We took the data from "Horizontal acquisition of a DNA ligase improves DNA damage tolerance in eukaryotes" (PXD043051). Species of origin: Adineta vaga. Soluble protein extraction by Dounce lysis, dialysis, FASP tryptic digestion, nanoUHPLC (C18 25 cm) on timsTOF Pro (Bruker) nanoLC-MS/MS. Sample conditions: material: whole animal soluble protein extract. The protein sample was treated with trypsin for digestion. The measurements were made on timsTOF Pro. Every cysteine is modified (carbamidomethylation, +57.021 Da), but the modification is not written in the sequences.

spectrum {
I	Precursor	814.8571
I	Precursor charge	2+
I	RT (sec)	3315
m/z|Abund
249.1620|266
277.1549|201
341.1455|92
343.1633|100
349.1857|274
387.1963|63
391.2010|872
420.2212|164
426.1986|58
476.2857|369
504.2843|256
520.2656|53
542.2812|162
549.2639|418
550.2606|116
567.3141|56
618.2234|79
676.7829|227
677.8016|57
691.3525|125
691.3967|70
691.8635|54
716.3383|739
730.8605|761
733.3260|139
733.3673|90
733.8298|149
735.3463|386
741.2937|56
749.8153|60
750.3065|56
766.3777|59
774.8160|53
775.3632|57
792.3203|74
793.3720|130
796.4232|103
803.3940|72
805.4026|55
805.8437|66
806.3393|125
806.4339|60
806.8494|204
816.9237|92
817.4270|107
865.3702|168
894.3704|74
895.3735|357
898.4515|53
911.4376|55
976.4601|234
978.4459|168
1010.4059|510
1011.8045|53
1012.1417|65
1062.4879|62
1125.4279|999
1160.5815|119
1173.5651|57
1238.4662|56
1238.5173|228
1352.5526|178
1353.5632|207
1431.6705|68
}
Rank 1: YLNIDDCWEASSR 99%
Formula: C69H101N19O25S | Calculated mass: 1627.6937 Da | Backbone bonds with an ion: 10 of 12 | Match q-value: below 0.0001 | Measured neutral mass: 1627.700 Da
Assigned peaks: y9 at 1125.4279 | b3 at 391.2010 | b6-H2O at 716.3383 | y8 at 1010.4059 | y5 at 549.2639 | y6 at 735.3463 | a4 at 476.2857 | y7 at 895.3735 | y3 at 349.1857 | a2 at 249.1620 | b4 at 504.2843 | y10 at 1238.5173 | y11++ at 676.7829 | y11 13C at 1353.5632 | b2 at 277.1549 | y11 at 1352.5526 | y4 at 420.2212 | y12++ 13C at 733.8298 | y12++ at 733.3260 | precursor-NH3++ at 806.3393 | int. NID at 343.1633 | b7 at 894.3704 | precursor-H2O++ at 805.8437